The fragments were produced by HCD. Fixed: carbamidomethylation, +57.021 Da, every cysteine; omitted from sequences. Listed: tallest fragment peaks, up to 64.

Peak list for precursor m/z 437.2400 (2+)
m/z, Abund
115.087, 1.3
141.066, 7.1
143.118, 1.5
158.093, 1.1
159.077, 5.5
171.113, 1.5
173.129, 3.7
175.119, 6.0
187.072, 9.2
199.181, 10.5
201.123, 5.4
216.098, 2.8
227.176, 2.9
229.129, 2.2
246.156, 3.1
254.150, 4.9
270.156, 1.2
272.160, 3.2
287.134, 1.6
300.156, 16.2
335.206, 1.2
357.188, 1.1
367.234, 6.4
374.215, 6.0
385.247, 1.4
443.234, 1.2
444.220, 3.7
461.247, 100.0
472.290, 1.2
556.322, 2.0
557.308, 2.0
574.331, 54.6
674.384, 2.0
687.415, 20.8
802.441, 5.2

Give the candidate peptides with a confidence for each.
ADLISQAR
Conf.: 90%

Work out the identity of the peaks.
175.12 is y1; 246.16 is y2; 374.22 is y3; 461.25 is y4; 574.33 is y5; 687.42 is y6; 802.44 is y7; 187.07 is b2; 300.16 is b3; 158.09 is y1-NH3; 229.13 is y2-NH3; 357.19 is y3-NH3; 443.23 is y4-H2O; 444.22 is y4-NH3; 556.32 is y5-H2O; 557.31 is y5-NH3; 335.21 is y6-H2O^2+; 159.08 is a2; 272.16 is a3; 173.13 is internal IS-CO; 199.18 is internal LI-CO; 201.12 is internal IS; 216.10 is internal SQ; 227.18 is internal LI; 287.13 is internal SQA